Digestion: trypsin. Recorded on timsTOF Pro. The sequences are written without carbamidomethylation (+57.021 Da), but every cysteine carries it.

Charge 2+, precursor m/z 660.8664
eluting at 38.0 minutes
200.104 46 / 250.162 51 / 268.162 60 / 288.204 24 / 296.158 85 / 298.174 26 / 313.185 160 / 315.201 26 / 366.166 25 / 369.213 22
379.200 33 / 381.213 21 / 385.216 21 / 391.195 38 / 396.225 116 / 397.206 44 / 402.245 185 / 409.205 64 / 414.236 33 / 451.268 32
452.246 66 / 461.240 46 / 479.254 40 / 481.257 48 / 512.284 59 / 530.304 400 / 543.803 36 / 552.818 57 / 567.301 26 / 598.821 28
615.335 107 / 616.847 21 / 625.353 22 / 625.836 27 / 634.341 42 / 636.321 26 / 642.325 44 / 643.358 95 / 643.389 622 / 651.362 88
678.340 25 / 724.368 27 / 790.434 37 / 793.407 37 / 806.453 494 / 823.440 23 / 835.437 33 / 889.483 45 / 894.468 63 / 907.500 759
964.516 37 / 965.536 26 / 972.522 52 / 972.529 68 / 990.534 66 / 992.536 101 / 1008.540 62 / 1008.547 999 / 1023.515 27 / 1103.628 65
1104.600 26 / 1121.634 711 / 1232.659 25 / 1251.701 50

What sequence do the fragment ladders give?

Converting the precursor at m/z 660.8664 (2+) to neutral mass gives 1319.718 Da.

y series, read from the C-terminus, beginning at water plus a proton (19.018):
y2 288.204: +269.186 = a gap (could be L/I + R, in either order)
y3 402.245: +114.041 = N
y4 530.304: +128.059 = Q
y5 643.389: +113.085 = L/I
y6 806.453: +163.064 = Y
y7 907.500: +101.047 = T
y8 1008.547: +101.047 = T
y9 1121.634: +113.087 = L/I
Last y ion to MH+: 199.09 = a gap (could be A + Q, in either order)

b series (read from the N-terminus; start 1.007, a proton):
b2 200.104: +199.097 = a gap (could be A + Q, in either order)
b3 313.185: +113.081 = L/I
b4 414.236: +101.051 = T
b6 678.340: +264.104 = a gap (could be T + Y, in either order)

Reading, N- to C-terminus: {199.097}LTTYLQN{269.186} (unresolved stretches are given as masses). L stands for leucine or isoleucine, which have the same mass.

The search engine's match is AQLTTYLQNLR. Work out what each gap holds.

Gap 199.097 -> AQ (199.096)
Gap 269.186 -> LR (269.185)
Peptide mass: 1319.720 Da (calculated).

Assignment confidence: 99%
Peak labels: b2+ 200.104, y2+ 288.204, b3-NH3+ 296.158, b3+ 313.185, int TTY 366.166, y3-NH3+ 385.216, b4-H2O+ 396.225, b4-NH3+ 397.206, y3+ 402.245, b4+ 414.236, int LTTY 479.254, y4+ 530.304, y10-NH3++ 616.847, y10++ 625.353, y5+ 643.389, b6+ 678.340, y6+ 806.453, y7-H2O+ 889.483, y7+ 907.500, y8-H2O+ 990.534, y8+ 1008.547, y9-H2O+ 1103.628, y9-NH3+ 1104.600, y9+ 1121.634, y10-NH3+ 1232.659